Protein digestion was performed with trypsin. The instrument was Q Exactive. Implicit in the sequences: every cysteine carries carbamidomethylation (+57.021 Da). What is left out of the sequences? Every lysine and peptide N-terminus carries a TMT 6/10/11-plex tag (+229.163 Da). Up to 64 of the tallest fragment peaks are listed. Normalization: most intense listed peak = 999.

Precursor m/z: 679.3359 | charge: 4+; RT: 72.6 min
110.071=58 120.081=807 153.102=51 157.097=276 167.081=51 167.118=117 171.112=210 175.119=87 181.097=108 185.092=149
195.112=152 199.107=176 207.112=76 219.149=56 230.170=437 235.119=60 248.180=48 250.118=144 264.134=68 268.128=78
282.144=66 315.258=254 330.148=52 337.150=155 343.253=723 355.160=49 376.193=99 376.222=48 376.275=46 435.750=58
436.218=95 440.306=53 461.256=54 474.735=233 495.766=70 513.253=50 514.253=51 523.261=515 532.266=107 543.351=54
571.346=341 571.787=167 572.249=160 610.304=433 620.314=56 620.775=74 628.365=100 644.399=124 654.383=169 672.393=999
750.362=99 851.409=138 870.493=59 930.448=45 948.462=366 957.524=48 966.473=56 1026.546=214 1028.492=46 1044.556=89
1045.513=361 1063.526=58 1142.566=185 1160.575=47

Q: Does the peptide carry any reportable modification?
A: Yes, record phosphorylation on S18.

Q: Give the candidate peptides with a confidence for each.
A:
  IPMTPTSSFVSPPPPTAS(ph)PHSNR (confidence 95%)

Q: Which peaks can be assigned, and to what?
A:
  110.07 H immonium
  120.08 F immonium
  157.10 internal SP-CO
  167.08 internal SP-H2O
  167.12 internal PP-CO
  171.11 internal TP-CO
  175.12 y(1)
  181.10 internal TP-H2O
  185.09 internal SP
  195.11 internal PP
  199.11 internal TP
  230.17 tag ion
  235.12 internal PH
  264.13 internal SPP-H2O
  282.14 internal SPP
  315.26 a(1)
  330.15 internal PMT
  343.25 b(1)
  376.19 y(3)
  440.31 b(2)
  474.74 y(9)-H3PO4^2+
  513.25 y(4)
  523.26 y(10)-H3PO4^2+
  543.35 a(3)
  571.35 b(3)
  571.79 y(11)-H3PO4^2+
  572.25 y(10)^2+
  610.30 y(5)
  620.31 y(12)-H3PO4^2+
  620.78 y(11)^2+
  644.40 a(4)
  654.38 b(4)-H2O
  672.39 b(4)
  750.36 y(7)-H3PO4
  851.41 y(8)-H3PO4
  870.49 b(6)
  948.46 y(9)-H3PO4
  957.52 b(7)
  1026.55 b(8)-H2O
  1044.56 b(8)
  1045.51 y(10)-H3PO4
  1142.57 y(11)-H3PO4